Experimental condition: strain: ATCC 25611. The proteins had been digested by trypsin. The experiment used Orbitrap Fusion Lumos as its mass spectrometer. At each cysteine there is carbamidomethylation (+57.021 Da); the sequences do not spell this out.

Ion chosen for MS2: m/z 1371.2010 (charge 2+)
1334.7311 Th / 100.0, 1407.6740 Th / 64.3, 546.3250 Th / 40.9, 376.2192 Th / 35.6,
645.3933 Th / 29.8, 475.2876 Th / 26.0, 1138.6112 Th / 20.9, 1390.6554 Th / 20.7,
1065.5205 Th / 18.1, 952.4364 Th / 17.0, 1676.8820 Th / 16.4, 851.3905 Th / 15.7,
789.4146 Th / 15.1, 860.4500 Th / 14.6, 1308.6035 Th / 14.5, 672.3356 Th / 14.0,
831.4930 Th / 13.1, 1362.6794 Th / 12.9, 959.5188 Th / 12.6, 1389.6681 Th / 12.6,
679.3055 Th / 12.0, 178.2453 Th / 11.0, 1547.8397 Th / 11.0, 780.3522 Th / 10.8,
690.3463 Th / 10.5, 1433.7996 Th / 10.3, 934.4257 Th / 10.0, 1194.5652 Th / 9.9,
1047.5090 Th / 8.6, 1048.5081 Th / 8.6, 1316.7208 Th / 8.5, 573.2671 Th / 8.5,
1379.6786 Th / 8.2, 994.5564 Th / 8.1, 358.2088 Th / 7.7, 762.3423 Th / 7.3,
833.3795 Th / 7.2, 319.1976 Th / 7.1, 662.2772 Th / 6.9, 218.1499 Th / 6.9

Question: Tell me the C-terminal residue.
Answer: K, lysine.

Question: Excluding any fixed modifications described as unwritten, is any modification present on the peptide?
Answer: No, nothing to report.

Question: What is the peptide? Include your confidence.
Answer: KTDNGYTATIENVPVGSYSVVAVGTAK (99%)

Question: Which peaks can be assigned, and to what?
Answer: 218.1499 [y2+ +AK], 319.1976 [y3+ +T], 376.2192 [y4+ +G], 475.2876 [y5+ +V], 546.3250 [y6+ +A], 645.3933 [y7+ +V], 831.4930 [y9+ +SV], 994.5564 [y10+ +Y], 1138.6112 [y12+ +GS], 1334.7311 [y14+ +PV], 1433.7996 [y15+ +V], 1547.8397 [y16+ +N], 1676.8820 [y17+ +E], 679.3055 [b6+], 780.3522 [b7+ +T], 851.3905 [b8+ +A], 952.4364 [b9+ +T], 1065.5205 [b10+ +I], 1194.5652 [b11+ +E], 1308.6035 [b12+ +N], 1407.6740 [b13+ +V], 358.2088 [y4-H2O+], 1316.7208 [y14-H2O+], 662.2772 [b6-NH3+], 762.3423 [b7-H2O+], 833.3795 [b8-H2O+], 934.4257 [b9-H2O+], 1047.5090 [b10-H2O+], 1389.6681 [b13-H2O+], 1390.6554 [b13-NH3+], 1379.6786 [a13+], 1362.6794 [precursor-NH3++], 1048.5081 [b10-H2O+ isotope]